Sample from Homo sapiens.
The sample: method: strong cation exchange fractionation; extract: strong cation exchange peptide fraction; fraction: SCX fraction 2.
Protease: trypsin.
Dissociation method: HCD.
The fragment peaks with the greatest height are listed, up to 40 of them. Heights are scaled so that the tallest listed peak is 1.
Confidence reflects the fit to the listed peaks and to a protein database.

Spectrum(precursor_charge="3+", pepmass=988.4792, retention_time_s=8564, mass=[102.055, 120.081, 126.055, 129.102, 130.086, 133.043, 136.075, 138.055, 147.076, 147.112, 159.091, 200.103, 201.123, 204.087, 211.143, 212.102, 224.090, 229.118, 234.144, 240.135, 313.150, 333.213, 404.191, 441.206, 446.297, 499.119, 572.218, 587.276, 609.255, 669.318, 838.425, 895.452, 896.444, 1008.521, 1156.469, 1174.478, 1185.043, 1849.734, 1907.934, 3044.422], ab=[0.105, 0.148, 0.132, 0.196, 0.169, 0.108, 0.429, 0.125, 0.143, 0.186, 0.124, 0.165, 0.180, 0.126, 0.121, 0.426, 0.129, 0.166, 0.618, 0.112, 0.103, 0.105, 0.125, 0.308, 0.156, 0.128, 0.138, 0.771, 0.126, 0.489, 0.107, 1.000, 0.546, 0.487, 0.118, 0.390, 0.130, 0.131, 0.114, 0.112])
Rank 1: DLSNGSEEDNLPNTQLDLLGNDYLVSK
Match confidence: good, 90%
Mods: none
Formula: C125H199N33O50
Calculated mass: 2962.4044 Da
Share of listed intensity explained: 62%
Protein: Kinesin-like protein KIF20B (KIF20B, Q96Q89)
Protein positions: 1011-1037
Organism: Homo sapiens
Neutral mass: 2962.416 Da
Peak assignments:
* 102.055 = imm. E
* 129.102 = y1-H2O
* 130.086 = y1-NH3
* 136.075 = imm. Y
* 147.112 = y1
* 201.123 = a2
* 211.143 = LP internal
* 212.102 = PN internal
* 229.118 = b2
* 234.144 = y2
* 313.150 = PNT internal
* 333.213 = y3
* 441.206 = PNTQ internal
* 446.297 = y4
* 669.318 = PNTQLD internal
* 838.425 = y7
* 895.452 = y8
* 1008.521 = y9
* 1156.469 = b11-H2O
* 1174.478 = b11